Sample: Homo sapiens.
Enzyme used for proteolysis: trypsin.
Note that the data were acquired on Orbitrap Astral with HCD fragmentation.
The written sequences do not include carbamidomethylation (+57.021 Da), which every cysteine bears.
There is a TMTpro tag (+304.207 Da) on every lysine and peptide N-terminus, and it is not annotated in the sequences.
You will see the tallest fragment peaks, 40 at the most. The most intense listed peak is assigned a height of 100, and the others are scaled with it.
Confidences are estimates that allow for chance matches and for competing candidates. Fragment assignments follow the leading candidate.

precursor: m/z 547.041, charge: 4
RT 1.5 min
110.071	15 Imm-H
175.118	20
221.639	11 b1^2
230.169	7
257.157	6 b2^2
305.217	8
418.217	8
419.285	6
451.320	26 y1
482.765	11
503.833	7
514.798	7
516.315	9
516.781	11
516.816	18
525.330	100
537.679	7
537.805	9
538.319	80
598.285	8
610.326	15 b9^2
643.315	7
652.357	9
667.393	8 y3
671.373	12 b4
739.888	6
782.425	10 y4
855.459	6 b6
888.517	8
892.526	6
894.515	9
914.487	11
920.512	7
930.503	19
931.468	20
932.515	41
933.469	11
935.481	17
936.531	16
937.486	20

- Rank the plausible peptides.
  HASAPSHVQPSDSEK (99%)